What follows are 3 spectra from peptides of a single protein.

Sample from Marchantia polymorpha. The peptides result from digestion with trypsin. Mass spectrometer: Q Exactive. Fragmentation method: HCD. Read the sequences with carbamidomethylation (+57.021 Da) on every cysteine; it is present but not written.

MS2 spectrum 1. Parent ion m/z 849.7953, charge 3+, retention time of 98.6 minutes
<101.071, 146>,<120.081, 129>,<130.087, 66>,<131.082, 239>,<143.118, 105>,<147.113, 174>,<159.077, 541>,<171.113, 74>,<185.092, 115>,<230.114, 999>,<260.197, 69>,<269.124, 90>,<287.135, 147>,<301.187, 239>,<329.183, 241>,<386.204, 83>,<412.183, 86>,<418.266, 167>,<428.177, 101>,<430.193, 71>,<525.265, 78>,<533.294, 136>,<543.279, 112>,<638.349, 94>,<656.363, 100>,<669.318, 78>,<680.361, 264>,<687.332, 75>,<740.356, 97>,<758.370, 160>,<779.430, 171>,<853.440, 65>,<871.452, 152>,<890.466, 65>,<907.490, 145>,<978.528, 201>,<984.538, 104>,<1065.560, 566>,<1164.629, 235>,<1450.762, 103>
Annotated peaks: {"147.113": "y1 +K", "260.197": "y2 +I", "418.266": "y4 +SA", "533.294": "y5 +D", "680.361": "y6 +F", "779.430": "y7 +V", "907.490": "y8 +Q", "978.528": "y9 +A", "1065.560": "y10 +S", "1164.629": "y11 +V", "1450.762": "y14 +GTQ", "159.077": "b2 +SA", "230.114": "b3 +A", "329.183": "b4 +V", "687.332": "b8", "758.370": "b9 +A", "871.452": "b10 +L", "984.538": "b11 +L", "130.087": "y1-NH3", "890.466": "y8-NH3", "669.318": "b8-H2O", "740.356": "b9-H2O", "853.440": "b10-H2O", "131.082": "a2", "301.187": "a4", "143.118": "int(AV-CO)", "171.113": "int(AV)", "269.124": "int(GTQ-H2O)", "287.135": "int(GTQ)", "386.204": "int(GTQV)", "101.071": "Q immonium", "120.081": "F immonium"}
Peptide candidates:
* SAAVSEAAALLLGTQVSAQVFDSAIK (0.99)

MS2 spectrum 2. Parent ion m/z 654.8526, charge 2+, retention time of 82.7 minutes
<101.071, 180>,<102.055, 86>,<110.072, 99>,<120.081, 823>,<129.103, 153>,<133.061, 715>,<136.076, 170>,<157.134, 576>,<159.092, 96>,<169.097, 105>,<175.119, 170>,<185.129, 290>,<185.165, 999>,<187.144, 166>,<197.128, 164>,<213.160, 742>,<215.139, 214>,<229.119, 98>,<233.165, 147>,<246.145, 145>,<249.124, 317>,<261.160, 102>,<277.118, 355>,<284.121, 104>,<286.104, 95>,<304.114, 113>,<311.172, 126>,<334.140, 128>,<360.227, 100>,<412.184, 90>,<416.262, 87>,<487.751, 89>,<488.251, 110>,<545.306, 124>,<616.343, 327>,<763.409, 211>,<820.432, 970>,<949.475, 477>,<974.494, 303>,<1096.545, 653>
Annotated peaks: {"175.119": "y1 +R", "416.262": "y3 +QL", "545.306": "y4 +E", "616.343": "y5 +A", "763.409": "y6 +F", "820.432": "y7 +G", "949.475": "y8 +E", "1096.545": "y9 +F", "213.160": "b2 +VL", "360.227": "b3 +F", "185.165": "a2", "233.165": "int(LF-CO)", "249.124": "int(FE-CO)", "261.160": "int(LF)", "277.118": "int(FE)", "334.140": "int(FEG)", "101.071": "Q immonium", "102.055": "E immonium", "120.081": "F immonium"}
Peptide candidates:
* VLFEGFAEQLR (0.99)

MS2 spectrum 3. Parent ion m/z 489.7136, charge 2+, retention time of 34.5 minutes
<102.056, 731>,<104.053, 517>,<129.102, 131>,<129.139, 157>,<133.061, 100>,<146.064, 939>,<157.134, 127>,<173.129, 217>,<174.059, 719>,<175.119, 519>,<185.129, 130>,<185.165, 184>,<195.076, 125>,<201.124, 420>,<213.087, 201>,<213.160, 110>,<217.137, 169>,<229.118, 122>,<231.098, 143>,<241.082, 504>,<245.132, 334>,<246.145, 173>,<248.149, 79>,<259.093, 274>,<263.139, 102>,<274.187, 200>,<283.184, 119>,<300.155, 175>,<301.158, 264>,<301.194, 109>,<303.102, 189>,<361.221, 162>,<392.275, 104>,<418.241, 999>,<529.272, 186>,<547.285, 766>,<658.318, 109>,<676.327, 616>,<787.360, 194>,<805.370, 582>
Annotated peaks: {"175.119": "y1 +R", "274.187": "y2 +V", "361.221": "y3 +S", "418.241": "y4 +G", "547.285": "y5 +E", "676.327": "y6 +E", "805.370": "y7 +E", "174.059": "b1 +[Acetyl]-M", "303.102": "b2 +E", "529.272": "y5-H2O", "658.318": "y6-H2O", "787.360": "y7-H2O", "146.064": "a1", "231.098": "int(EE-CO)", "241.082": "int(EE-H2O)", "259.093": "int(EE)", "102.056": "E immonium", "104.053": "M immonium"}
Peptide candidates:
* [Acetyl]-MEEEGSVR (0.99)

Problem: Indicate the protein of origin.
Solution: EF-hand domain-containing protein (AXG93_2953s1030, A0A176WMY0).

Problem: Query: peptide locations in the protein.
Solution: MEEEGSVR (1-8), SAAVSEAAALLLGTQVSAQVFDSAIK (48-73), VLFEGFAEQLR (318-328).

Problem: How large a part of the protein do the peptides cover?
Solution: Out of 341 residues, 45; that is 13%.